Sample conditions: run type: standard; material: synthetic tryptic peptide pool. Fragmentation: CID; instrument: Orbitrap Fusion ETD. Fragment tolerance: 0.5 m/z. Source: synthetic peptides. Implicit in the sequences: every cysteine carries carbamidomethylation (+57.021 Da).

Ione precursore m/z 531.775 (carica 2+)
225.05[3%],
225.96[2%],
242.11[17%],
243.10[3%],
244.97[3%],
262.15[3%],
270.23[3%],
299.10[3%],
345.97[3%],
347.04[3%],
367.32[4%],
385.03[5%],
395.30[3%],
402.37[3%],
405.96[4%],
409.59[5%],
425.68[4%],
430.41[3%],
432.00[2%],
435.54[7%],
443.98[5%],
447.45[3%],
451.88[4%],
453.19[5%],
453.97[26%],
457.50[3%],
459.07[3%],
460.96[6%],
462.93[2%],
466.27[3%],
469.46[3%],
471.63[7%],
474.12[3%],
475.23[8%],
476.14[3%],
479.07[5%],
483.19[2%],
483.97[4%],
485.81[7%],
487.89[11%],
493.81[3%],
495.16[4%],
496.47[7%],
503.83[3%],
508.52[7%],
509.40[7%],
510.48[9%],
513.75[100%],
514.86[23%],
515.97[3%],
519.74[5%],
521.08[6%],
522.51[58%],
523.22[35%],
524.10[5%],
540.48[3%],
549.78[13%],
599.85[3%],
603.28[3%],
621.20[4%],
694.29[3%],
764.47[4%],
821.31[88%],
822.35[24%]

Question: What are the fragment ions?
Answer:
- y(3), 347.04
- y(8), 821.31
- y(9)^2+, 475.23
- b(3), 299.10
- b(2)-17, 225.05
- b(2) or y(2)-18, 242.11
- p-18^2+, 522.51
- y(8) iso1, 822.35

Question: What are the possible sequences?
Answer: LQGESSNSIK
Confidence: 95%
Runners-up: none close

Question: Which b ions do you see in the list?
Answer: b3.

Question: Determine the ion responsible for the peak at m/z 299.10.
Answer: That's b(3) at m/z 299.10, in other words the first 3 residues (LQG), charge 1+.

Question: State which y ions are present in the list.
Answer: y3, y8 and y9.